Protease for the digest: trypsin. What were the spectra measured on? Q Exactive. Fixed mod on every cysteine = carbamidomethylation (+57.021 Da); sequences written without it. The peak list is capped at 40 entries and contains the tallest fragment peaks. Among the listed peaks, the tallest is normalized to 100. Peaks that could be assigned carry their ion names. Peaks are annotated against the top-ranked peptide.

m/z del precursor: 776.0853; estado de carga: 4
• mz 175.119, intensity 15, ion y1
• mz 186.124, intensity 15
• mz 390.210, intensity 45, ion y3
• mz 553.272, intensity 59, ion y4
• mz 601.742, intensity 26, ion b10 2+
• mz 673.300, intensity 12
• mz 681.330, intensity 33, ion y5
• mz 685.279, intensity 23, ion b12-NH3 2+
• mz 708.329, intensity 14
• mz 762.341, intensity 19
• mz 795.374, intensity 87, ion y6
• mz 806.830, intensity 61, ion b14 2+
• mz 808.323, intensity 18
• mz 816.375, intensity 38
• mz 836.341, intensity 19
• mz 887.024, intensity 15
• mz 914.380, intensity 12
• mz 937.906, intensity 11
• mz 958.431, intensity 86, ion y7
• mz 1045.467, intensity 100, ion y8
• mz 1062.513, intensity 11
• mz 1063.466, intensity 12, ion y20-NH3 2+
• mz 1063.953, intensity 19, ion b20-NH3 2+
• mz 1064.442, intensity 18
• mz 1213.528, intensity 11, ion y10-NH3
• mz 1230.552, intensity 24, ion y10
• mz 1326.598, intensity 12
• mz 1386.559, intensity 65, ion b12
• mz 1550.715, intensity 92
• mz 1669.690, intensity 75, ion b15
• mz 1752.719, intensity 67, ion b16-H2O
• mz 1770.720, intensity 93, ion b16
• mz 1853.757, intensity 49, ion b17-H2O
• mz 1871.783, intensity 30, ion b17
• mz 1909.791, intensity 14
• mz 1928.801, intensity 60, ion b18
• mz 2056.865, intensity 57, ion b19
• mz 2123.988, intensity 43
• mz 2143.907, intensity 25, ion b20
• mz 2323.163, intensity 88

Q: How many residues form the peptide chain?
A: Length: 27 residues.

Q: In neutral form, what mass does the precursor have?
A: Subtract 1.00728 from the m/z and multiply the result by 4: 3100.312 Da.

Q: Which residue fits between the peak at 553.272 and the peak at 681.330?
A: Gap 128.058: glutamine (Q), residue mass 128.059.

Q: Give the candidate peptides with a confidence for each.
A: CDNCRRPGGEPSPEGTTGQSYNQYSQR (0.99)

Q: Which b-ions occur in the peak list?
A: b10, b12, b14, b15, b16, b17, b18, b19 and b20.